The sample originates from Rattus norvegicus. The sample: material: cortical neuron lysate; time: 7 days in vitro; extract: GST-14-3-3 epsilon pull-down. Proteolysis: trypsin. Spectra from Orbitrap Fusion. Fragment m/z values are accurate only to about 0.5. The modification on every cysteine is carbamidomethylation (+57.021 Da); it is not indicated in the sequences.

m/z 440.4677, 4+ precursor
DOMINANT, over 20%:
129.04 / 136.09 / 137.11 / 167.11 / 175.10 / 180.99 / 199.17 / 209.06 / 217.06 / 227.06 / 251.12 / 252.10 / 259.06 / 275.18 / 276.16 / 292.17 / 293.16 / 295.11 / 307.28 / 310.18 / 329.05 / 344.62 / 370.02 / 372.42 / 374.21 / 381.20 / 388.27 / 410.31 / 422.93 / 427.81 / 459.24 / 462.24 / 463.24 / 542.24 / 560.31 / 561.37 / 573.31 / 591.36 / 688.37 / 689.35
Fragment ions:
  175.10 y1 +R
  276.16 y2 +T
  462.24 y4 +GE
  591.36 y5 +E
  688.37 y6 +P
  251.12 b2 +IH
  388.27 b3 +H
  459.24 b4 +A
  560.31 b5 +T
  573.31 y5-H2O
  463.24 y4 iso1
  561.37 b5 iso1
  689.35 y6 iso1
Best match: IHHATPSQAQPEGETR (prob. 99%)
Molecular formula: C73H115N25O26; Calculated mass: 1757.8445 Da; Share of listed intensity explained: 41%; Bonds covered: 9 of 15; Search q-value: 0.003; Protein match: Coiled-coil domain containing 92 (Ccdc92, D3ZBX9); Protein's organism: Rattus norvegicus; Observed mass: 1757.842 Da